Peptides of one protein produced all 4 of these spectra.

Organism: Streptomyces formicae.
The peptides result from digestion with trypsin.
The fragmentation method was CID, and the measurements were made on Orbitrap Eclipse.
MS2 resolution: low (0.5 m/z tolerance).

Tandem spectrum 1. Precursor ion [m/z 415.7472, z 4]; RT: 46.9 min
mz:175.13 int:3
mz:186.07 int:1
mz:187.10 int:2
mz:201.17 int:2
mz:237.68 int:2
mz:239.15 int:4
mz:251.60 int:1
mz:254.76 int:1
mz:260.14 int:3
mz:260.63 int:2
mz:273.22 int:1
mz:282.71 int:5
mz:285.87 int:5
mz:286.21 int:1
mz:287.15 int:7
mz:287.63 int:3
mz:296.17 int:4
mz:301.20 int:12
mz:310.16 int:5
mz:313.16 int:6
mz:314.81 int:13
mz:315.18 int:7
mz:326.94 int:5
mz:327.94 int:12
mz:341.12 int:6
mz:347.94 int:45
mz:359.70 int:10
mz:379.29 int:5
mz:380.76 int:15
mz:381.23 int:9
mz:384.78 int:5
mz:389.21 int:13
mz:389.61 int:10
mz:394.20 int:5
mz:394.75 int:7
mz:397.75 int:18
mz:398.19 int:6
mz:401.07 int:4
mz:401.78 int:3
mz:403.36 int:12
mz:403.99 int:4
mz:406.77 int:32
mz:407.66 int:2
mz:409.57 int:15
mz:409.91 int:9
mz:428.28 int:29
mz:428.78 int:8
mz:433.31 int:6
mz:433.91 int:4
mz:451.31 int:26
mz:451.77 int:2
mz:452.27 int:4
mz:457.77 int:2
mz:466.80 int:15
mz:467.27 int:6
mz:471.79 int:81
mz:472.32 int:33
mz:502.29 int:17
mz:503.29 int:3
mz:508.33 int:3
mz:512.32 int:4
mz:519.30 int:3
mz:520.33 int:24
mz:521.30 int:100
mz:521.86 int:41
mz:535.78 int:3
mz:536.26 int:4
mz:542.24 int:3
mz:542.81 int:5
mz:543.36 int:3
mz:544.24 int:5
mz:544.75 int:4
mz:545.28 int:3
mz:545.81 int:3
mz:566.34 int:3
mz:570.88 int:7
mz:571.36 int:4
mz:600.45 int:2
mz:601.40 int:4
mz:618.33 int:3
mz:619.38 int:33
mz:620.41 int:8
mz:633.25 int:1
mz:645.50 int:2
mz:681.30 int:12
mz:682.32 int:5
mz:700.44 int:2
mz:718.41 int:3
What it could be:
* [TMTpro]-AGSVVSPLHHPVR, almost certain, 99%
Interpreted peaks: 175.13 (y1) | 347.94 (y9+++) | 381.23 (y10+++) | 403.36 (b6++) | 428.28 (y7++) | 433.31 (b2) | 471.79 (y8++) | 502.29 (b3-H2O) | 503.29 (b3-H2O 13C) | 520.33 (b3) | 521.30 (y9++) | 619.38 (b4) | 620.41 (b4 13C) | 718.41 (b5)

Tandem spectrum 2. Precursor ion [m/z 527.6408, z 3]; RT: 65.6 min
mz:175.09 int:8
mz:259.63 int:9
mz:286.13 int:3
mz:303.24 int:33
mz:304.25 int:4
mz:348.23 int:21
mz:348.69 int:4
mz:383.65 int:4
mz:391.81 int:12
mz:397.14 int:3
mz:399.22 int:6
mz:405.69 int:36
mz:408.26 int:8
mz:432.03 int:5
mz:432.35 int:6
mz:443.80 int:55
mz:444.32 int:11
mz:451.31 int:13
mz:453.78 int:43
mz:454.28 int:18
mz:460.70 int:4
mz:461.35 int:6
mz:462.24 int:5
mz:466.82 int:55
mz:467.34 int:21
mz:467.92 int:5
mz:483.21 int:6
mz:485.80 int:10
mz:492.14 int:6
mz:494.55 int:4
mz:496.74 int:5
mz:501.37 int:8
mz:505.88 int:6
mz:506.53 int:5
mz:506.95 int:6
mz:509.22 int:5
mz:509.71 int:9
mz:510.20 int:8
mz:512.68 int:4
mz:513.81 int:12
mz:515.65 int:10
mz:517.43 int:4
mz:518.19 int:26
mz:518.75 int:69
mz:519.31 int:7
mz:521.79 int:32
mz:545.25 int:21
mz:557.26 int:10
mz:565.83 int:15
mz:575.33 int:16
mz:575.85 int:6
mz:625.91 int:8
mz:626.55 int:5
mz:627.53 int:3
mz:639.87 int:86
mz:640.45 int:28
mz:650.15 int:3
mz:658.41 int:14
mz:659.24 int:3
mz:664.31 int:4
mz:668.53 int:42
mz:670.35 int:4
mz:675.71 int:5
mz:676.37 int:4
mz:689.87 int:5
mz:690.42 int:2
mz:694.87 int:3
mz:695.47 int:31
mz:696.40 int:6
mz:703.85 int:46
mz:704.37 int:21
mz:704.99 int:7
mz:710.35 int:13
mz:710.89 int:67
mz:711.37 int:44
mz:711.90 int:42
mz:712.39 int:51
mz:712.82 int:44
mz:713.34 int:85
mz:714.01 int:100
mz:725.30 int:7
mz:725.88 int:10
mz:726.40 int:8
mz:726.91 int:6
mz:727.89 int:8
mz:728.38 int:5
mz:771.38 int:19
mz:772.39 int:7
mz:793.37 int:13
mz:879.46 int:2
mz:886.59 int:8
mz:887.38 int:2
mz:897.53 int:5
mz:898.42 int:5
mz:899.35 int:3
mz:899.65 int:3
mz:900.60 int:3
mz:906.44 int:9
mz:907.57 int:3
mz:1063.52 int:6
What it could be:
* [TMTpro]-GRYELLLEGAR, almost certain, 99%
Interpreted peaks: 175.09 (y1) | 259.63 (b2++) | 303.24 (y3) | 405.69 (b4++) | 432.03 (y4) | 501.37 (b2-NH3) | 509.71 (b6-H2O++) | 518.19 (b2) | 518.75 (b6++) | 521.79 (prec-H2O+++) | 545.25 (y5) | 575.33 (b7++) | 639.87 (b8++) | 658.41 (y6) | 659.24 (y6 13C) | 664.31 (b3-NH3) | 668.53 (b9++) | 703.85 (b10++) | 771.38 (y7) | 772.39 (y7 13C) | 793.37 (b4-NH3) | 1063.52 (y9)

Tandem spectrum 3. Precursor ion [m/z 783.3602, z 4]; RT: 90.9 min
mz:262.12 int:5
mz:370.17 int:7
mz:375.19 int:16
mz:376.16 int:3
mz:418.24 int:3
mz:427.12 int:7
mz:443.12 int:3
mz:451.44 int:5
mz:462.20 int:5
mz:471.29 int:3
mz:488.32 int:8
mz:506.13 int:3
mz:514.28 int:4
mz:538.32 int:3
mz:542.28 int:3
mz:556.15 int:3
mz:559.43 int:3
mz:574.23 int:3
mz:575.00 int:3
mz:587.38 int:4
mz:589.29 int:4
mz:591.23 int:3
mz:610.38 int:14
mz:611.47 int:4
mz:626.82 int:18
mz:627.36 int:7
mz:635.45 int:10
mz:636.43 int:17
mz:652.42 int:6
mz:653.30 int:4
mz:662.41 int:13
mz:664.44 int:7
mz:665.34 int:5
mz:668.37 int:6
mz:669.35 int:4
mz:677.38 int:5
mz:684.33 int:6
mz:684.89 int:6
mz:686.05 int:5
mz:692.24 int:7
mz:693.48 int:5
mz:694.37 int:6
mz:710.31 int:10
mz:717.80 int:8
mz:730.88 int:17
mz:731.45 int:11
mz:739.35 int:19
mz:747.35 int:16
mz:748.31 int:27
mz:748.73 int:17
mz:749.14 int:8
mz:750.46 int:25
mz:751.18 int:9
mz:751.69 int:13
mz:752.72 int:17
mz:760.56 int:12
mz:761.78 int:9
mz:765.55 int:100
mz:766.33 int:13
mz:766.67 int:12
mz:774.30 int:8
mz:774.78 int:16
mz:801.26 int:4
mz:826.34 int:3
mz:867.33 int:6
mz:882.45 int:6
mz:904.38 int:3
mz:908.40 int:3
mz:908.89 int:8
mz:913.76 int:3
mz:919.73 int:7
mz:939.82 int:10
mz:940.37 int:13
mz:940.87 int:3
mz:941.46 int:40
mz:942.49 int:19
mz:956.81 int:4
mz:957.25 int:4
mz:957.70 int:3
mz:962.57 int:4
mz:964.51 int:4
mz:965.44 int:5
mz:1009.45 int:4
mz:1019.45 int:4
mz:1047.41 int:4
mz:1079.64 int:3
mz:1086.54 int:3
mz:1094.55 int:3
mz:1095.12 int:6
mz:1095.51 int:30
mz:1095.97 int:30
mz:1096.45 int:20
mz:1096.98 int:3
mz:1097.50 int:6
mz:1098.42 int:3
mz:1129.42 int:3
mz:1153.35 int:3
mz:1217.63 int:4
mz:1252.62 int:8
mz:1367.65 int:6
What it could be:
* [TMTpro]-SFAESDPDVDPDDLDEDDVDFIISR, almost certain, 99%
Interpreted peaks: 262.12 (y2) | 375.19 (y3) | 376.16 (y3 13C) | 488.32 (y4) | 610.38 (b3) | 611.47 (b3 13C) | 626.82 (b9++) | 635.45 (y5) | 662.41 (y11++) | 710.31 (y12-NH3++ or y12-H2O++) | 739.35 (b4) | 750.46 (y6) | 826.34 (b5) | 882.45 (y15++) | 904.38 (b14++) | 940.37 (y16++) | 941.46 (b6) | 942.49 (b6 13C) | 964.51 (y8) | 1079.64 (y9) | 1095.51 (y19++) | 1252.62 (b9) | 1367.65 (b10)

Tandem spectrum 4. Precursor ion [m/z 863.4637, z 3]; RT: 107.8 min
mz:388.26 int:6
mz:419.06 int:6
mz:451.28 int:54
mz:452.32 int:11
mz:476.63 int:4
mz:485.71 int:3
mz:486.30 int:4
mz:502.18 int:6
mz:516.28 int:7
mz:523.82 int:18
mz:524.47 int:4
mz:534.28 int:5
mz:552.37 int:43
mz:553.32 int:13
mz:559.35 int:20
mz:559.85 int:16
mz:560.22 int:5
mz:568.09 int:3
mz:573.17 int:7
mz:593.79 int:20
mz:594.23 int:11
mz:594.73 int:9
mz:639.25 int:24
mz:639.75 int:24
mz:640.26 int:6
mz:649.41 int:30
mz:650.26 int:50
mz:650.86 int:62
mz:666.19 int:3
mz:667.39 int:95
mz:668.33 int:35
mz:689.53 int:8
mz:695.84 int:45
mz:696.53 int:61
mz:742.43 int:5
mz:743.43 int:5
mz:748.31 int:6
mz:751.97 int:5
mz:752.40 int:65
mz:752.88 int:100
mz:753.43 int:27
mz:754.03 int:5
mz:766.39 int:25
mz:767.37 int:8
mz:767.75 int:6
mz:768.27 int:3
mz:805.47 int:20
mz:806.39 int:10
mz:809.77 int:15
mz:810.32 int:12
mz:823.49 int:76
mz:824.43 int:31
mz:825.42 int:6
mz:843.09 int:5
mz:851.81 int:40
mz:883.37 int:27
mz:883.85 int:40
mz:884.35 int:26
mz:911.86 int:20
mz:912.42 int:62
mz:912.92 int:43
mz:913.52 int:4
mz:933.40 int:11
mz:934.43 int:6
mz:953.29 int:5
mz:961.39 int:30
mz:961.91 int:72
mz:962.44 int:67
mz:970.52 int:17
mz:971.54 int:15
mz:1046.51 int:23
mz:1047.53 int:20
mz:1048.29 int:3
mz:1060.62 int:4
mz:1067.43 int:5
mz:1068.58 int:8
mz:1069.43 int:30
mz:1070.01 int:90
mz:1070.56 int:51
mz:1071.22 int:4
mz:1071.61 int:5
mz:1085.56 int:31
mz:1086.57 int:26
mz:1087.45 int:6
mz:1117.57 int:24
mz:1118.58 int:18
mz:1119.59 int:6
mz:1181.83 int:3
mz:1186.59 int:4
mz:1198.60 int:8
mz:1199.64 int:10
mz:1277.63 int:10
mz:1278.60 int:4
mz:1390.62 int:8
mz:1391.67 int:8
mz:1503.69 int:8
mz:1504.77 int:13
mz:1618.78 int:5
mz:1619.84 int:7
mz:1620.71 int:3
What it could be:
* [TMTpro]-AVDVDEIAC[Carbamidomethyl]LIDFGVDTK[TMTpro], almost certain, 99%
Interpreted peaks: 451.28 (y1) | 452.32 (y1 13C) | 523.82 (b7++) | 552.37 (y2) | 553.32 (y2 13C) | 559.35 (b8++) | 639.25 (b9++) | 649.41 (y3-H2O) | 667.39 (y3) | 668.33 (y3 13C) | 689.53 (b4) | 695.84 (b10++) | 743.43 (b11-H2O++) | 752.88 (b11++) | 766.39 (y4) | 767.37 (y4 13C) | 805.47 (y5-H2O) | 806.39 (y5-H2O 13C) | 809.77 (b12++) | 823.49 (y5) | 824.43 (y5 13C) | 883.85 (b13++) | 912.42 (b14++) | 933.40 (b6) | 934.43 (b6 13C) | 961.91 (b15++) | 970.52 (y6) | 1046.51 (b7) | 1047.53 (b7 13C) | 1060.62 (b17-H2O++) | 1068.58 (y7-NH3) | 1070.01 (b17++) | 1085.56 (y7) | 1086.57 (y7 13C) | 1117.57 (b8) | 1118.58 (b8 13C) | 1198.60 (y8) | 1277.63 (b9) | 1278.60 (b9 13C) | 1390.62 (b10) | 1391.67 (b10 13C) | 1503.69 (b11) | 1618.78 (b12)

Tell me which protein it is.
Non-ribosomal peptide synthetase (KY5_0910, A0A291Q341).

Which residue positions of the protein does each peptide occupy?
GRYELLLEGAR (25-35), AGSVVSPLHHPVR (80-92), SFAESDPDVDPDDLDEDDVDFIISR (268-292), AVDVDEIACLIDFGVDTK (319-336).

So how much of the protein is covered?
Residues covered: 67; residues in the protein: 353; coverage: 19%.